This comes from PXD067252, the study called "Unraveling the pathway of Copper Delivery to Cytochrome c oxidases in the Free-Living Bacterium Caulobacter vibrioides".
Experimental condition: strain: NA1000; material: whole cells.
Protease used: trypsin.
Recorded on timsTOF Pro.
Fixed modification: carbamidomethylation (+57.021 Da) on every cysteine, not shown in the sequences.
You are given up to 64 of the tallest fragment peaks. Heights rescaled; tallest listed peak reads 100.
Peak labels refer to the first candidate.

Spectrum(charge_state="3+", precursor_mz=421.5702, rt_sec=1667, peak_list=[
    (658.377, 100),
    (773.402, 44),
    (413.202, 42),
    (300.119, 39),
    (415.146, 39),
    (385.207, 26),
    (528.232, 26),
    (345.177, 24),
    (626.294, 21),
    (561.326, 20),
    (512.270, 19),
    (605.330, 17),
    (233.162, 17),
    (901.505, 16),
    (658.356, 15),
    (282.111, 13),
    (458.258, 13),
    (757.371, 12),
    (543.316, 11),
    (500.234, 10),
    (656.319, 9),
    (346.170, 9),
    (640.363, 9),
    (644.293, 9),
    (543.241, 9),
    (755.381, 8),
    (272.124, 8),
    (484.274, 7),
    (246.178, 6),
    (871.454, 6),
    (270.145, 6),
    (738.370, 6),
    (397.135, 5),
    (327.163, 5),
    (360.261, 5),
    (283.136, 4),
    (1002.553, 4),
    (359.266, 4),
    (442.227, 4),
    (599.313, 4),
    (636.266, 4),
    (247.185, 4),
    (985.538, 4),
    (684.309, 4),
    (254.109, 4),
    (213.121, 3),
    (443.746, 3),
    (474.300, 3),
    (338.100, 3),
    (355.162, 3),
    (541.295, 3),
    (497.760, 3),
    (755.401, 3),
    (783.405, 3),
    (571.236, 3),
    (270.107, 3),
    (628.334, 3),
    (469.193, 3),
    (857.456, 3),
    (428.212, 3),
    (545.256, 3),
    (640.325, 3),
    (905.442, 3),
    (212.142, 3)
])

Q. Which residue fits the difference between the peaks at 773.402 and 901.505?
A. The separation is 128.103, consistent with lysine (K) at residue mass 128.095.

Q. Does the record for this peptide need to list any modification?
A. No modification to report.

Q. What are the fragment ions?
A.
- 246.178: y2
- 359.266: y3
- 474.300: y4
- 561.326: y5
- 658.377: y6
- 773.402: y7
- 901.505: y8
- 1002.553: y9
- 605.330: b5
- 543.316: y5-H2O
- 640.363: y6-H2O
- 755.401: y7-H2O
- 985.538: y9-NH3
- 233.162: a2
- 282.111: int. DPS-H2O
- 300.119: int. DPS
- 345.177: int. TKD
- 413.202: int. PSDI
- 415.146: int. DPSD
- 428.212: int. KDPS
- 442.227: int. TKDP
- 458.258: int. ITKD
- 512.270: int. PSDIV

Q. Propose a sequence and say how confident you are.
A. FITKDPSDIVK
Est. probability: 99%
Alternatives: -

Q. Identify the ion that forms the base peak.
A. The ion y6 gives the peak at m/z 658.377; it corresponds to the last 6 residues (PSDIVK), charge 1+.

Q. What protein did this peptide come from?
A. TonB-dependent outer membrane channel HutA (hutA, A0A0H3CA06), residues 173 to 183.

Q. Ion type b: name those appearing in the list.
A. b5.

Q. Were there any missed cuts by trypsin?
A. Missed sites: 1, after K4.